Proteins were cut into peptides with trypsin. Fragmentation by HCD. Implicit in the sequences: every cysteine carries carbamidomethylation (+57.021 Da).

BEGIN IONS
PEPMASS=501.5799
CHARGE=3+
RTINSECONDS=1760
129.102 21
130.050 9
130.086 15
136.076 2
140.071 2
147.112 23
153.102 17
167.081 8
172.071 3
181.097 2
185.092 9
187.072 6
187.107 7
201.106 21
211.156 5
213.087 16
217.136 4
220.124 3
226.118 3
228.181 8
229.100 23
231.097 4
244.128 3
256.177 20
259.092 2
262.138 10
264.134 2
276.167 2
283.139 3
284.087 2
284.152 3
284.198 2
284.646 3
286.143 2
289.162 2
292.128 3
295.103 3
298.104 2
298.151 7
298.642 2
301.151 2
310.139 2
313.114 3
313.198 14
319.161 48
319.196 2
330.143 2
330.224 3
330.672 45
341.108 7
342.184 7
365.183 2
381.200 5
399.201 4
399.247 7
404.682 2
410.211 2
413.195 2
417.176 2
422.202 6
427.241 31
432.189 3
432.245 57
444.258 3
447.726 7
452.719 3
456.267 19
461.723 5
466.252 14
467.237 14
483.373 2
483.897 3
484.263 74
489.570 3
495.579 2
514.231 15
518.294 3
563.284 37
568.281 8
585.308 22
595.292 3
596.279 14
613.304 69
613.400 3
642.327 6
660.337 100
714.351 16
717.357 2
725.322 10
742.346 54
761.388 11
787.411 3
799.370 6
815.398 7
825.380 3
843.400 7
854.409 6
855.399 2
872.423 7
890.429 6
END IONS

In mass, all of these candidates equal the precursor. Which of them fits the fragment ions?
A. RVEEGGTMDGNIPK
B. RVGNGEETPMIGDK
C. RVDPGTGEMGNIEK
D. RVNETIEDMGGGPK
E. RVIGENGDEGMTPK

Option B: RVGNGEETPMIGDK.

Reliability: 99%
Assignments:
m/z 660.337: y(6)
m/z 484.263: b(5)
m/z 613.304: b(6)
m/z 432.245: y(4)
m/z 742.346: b(7)
m/z 319.161: y(3)
m/z 330.672: y(6)^2
m/z 563.284: y(5)
m/z 427.241: b(4)
m/z 229.100: internal-PM
m/z 147.112: y(1)
m/z 585.308: a(6)
m/z 201.106: internal-PM-CO
m/z 129.102: y(1)-H2O
m/z 256.177: b(2)
m/z 456.267: a(5)
m/z 714.351: a(7)
m/z 213.087: internal-ET-H2O
m/z 514.231: internal-PMIGD
m/z 130.086: y(1)-NH3
m/z 596.279: b(6)-NH3
m/z 313.198: b(3)
m/z 467.237: b(5)-NH3
m/z 466.252: b(5)-H2O
m/z 761.388: y(7)
m/z 262.138: y(2)
m/z 725.322: b(7)-NH3
m/z 228.181: a(2)
m/z 815.398: a(8)
m/z 342.184: internal-PMI
m/z 872.423: y(8)-H2O
m/z 399.247: a(4)
m/z 298.151: b(6)-H2O^2
m/z 843.400: b(8)
m/z 642.327: y(6)-H2O
m/z 422.202: b(8)^2
m/z 890.429: y(8)
m/z 187.072: internal-GE
m/z 461.723: b(9)-H2O^2
m/z 381.200: y(7)^2
m/z 231.097: internal-ET
m/z 595.292: b(6)-H2O
m/z 825.380: b(8)-H2O
m/z 244.128: y(2)-H2O
m/z 172.071: internal-GN
m/z 298.642: b(6)-NH3^2
m/z 410.211: b(4)-NH3
m/z 495.579: precursor-H2O^3
m/z 413.195: b(8)-H2O^2
m/z 301.151: y(3)-H2O
m/z 259.092: internal-EE